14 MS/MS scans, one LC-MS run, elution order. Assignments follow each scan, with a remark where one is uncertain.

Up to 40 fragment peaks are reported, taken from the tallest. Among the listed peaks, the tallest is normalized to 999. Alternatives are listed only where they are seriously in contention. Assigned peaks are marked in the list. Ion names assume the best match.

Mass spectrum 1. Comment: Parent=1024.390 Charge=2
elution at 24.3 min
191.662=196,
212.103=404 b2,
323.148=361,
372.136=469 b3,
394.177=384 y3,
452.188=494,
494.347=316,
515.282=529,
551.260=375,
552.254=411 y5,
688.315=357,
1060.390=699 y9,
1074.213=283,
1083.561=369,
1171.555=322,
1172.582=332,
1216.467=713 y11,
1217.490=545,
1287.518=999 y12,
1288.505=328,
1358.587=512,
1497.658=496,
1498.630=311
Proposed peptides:
- PNC[+57.0215]SC[+57.0215]AAAGVSC[+57.0215]TC[+57.0215]ASSC[+57.0215]K, probable, 90%

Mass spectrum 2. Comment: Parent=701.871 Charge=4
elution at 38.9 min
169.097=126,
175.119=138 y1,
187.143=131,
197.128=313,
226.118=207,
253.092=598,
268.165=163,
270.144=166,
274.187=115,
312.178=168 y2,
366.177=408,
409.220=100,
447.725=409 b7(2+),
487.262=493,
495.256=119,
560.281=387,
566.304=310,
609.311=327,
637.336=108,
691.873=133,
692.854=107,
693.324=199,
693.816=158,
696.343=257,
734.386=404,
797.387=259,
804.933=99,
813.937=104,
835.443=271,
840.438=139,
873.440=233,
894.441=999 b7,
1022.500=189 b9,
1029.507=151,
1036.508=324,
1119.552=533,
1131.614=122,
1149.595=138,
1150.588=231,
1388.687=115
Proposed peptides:
- RPPWEVEGARPRPGRNPPKQEGHR selected as M+1, possible, 55%
- something unlisted, possible, 45%

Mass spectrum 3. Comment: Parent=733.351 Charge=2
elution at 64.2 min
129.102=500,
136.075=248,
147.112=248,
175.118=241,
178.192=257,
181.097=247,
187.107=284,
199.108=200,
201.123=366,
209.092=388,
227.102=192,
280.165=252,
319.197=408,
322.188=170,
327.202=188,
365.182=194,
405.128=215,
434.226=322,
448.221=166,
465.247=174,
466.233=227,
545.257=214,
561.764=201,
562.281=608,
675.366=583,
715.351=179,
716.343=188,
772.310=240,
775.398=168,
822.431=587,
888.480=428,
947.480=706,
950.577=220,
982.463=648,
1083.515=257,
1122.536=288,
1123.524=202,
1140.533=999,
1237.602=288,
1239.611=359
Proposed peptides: none found

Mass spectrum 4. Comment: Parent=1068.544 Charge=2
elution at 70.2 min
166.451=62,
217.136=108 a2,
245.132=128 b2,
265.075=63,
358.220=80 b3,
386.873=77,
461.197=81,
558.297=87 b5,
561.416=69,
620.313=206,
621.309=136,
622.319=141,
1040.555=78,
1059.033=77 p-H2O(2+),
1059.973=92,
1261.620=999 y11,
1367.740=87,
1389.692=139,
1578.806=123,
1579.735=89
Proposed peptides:
- MLLEASTKPEMSTVINNTR selected as M+1, probable, 90%

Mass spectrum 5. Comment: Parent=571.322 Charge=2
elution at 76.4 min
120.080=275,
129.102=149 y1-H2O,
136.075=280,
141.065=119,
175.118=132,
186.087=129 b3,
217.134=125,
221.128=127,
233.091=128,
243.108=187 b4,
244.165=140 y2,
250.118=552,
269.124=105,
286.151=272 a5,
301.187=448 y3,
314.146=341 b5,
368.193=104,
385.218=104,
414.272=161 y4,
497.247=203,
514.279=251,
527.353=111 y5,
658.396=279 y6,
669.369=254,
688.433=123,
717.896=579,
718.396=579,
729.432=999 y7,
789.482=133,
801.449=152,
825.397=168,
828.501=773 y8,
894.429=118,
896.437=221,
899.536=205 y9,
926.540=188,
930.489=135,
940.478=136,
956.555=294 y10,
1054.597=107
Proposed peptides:
- GGAGAVAMLIGPK, confident, 99%

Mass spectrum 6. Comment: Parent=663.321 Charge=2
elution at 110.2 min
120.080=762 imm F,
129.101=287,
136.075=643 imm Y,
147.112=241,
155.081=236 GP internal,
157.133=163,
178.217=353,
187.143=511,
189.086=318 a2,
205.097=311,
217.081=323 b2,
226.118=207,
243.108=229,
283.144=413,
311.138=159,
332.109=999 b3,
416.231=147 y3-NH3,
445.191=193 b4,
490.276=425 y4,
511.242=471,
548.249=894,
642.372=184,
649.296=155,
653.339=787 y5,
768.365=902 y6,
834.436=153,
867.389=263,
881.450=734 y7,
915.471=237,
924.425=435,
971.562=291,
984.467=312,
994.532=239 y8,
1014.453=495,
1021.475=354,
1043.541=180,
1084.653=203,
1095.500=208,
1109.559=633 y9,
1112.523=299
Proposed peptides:
- SEDLLDYGPFR[+14.0157], probable, 85%
- something unlisted, unlikely, 15%

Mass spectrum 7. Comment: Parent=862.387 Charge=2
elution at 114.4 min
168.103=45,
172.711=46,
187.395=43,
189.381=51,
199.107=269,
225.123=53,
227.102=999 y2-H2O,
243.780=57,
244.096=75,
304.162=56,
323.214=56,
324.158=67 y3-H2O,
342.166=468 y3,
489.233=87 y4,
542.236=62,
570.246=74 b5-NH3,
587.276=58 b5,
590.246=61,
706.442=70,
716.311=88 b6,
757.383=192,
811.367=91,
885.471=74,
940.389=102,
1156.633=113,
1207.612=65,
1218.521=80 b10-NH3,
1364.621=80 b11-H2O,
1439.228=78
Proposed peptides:
- QETEVELYNEFPEP, probable, 90%

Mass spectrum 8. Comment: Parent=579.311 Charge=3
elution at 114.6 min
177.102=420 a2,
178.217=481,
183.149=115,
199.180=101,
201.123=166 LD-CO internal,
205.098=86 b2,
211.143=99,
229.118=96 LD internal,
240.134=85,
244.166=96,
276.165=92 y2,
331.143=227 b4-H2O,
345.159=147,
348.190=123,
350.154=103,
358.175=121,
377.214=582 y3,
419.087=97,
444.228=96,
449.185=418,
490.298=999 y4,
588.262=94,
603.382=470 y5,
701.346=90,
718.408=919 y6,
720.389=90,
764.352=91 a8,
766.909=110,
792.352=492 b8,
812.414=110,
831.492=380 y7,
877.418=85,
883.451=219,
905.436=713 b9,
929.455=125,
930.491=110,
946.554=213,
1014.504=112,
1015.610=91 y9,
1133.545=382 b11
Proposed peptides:
- GFGSDKEAILDIITSR[+14.0157], probable, 85%
- something unlisted, unlikely, 15%

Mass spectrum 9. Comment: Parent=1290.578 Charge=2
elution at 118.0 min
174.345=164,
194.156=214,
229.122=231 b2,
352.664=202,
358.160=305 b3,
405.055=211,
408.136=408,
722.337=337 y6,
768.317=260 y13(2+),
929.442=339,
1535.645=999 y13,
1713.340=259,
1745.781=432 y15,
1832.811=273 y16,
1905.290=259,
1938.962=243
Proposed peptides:
- LDEYLNSPLPDEIDEN[+0.9840]SMEDIK, probable, 85%
- something unlisted, unlikely, 15%

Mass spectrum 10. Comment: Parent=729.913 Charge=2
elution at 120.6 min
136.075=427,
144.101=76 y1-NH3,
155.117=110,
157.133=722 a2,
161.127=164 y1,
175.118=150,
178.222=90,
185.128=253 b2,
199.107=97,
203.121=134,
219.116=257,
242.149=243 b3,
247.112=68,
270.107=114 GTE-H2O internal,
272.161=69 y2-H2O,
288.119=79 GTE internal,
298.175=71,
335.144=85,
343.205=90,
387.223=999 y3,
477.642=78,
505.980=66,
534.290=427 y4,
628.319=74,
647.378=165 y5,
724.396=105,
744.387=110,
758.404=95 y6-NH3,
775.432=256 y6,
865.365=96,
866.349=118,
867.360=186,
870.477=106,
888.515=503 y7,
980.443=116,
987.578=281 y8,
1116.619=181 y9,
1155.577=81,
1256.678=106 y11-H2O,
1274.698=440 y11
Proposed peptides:
- ALGTEVIQLFPEK[+14.0157], likely, 80%
- ALGTEVIQLFPE[+14.0157]K, unlikely, 10%
The doubt is over which residue is modified.

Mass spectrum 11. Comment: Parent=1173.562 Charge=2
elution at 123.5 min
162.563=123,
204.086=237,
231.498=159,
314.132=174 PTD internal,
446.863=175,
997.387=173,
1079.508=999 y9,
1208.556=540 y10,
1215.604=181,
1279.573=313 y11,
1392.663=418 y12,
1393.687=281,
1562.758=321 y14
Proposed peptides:
- EVPTDGNAGLLAEPQIAMFC[+57.0215]GR, possible, 60%
- something unlisted, possible, 40%

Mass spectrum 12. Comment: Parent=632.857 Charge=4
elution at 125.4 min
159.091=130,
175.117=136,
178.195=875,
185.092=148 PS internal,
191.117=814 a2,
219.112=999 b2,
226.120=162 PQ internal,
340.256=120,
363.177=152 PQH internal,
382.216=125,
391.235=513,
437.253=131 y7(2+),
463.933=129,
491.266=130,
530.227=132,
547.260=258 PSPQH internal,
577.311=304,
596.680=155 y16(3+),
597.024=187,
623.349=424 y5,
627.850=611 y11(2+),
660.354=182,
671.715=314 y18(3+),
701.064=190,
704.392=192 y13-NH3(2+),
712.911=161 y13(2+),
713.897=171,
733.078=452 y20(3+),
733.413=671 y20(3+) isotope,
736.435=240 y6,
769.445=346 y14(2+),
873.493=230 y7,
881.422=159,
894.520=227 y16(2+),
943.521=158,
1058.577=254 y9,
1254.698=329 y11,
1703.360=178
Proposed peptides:
- FALPSPQHILGLPVGQHIYLSAR[+14.0157], possible, 55%
- something unlisted, possible, 45%

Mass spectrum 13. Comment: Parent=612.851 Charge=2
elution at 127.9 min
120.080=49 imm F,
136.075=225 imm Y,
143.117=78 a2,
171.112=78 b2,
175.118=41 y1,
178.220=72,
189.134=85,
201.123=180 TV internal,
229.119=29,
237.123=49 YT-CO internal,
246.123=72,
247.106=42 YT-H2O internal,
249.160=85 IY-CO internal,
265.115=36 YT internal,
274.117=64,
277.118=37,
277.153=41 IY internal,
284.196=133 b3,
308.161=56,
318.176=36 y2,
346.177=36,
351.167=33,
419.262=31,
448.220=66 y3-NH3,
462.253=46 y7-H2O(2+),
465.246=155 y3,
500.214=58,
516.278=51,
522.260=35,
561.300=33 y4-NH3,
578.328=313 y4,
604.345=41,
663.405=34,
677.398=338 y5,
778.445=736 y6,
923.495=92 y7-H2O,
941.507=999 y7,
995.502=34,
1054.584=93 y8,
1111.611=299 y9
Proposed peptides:
- LGIYTVLFE[+14.0157]R, possible, 60%
- LGIYTVLFER[+14.0157], unlikely, 25%
The doubt is over which residue is modified.

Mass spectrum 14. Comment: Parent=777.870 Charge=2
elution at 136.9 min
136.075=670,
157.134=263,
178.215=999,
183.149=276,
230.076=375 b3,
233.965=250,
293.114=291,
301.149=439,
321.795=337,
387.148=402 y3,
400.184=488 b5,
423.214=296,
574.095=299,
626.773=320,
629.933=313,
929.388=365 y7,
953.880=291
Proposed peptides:
- DGGVAIIDQWIC[+57.0215]AH, probable, 85%
- something unlisted, unlikely, 15%

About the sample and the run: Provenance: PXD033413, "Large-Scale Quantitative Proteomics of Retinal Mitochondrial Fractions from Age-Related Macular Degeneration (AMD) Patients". The sample was prepared from Homo sapiens. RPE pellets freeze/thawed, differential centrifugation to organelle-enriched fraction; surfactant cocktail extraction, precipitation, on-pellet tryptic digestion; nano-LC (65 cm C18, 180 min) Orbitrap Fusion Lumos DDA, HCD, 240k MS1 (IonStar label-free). Sample conditions: material: retinal pigment epithelium, organelle-enriched fraction; clinical group: early AMD (Minnesota Grading System stage 2). Enzyme: trypsin. The peptides were measured on Orbitrap Fusion Lumos.